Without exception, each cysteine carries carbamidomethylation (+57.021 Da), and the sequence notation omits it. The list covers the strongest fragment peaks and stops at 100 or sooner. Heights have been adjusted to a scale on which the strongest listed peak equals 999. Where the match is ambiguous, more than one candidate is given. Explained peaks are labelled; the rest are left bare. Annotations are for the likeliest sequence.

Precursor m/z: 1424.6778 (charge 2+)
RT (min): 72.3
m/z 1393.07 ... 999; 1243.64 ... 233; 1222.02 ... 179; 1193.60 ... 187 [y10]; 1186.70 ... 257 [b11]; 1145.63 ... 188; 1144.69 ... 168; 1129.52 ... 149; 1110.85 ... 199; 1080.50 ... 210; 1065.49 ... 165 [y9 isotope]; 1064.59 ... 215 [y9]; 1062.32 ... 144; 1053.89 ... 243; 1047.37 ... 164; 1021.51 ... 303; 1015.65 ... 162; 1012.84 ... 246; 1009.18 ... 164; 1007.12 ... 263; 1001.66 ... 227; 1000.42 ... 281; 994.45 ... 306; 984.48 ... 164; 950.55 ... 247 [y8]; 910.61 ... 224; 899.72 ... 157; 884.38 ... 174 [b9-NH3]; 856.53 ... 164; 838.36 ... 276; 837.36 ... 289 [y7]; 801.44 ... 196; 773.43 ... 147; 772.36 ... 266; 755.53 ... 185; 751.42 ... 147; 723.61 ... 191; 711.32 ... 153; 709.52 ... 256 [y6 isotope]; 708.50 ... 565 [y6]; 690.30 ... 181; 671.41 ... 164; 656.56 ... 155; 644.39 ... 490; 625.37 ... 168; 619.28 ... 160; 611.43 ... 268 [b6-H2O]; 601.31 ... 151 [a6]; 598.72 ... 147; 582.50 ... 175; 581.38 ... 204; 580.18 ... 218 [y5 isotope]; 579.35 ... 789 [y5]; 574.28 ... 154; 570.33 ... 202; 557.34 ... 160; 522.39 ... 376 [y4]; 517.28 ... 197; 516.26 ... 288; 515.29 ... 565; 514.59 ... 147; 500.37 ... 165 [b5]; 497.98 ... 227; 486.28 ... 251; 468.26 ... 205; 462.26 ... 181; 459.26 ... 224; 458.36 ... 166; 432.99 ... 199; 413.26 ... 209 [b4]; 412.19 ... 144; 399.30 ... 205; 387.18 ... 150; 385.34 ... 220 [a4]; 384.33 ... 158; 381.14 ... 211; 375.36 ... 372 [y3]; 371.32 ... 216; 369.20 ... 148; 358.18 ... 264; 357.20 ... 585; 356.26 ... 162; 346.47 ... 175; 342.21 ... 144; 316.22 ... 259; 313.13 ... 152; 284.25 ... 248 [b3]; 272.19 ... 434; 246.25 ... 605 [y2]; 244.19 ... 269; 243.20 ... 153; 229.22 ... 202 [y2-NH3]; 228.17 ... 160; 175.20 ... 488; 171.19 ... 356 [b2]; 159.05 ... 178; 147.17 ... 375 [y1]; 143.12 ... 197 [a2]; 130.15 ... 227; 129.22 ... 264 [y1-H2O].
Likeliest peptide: AVIESENSAERDQLLENLQ(deam)EGM(ox)EVK
Confidence: 95%
Calculated monoisotopic mass: 2847.3444 Da
Explained intensity: 30%
Neutral mass: 2847.341 Da

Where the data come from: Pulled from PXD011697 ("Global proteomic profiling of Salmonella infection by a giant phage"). Enzyme used for proteolysis: trypsin. Analysis was carried out on Orbitrap Fusion Lumos. The fragment scans are low resolution (about ±0.5 m/z).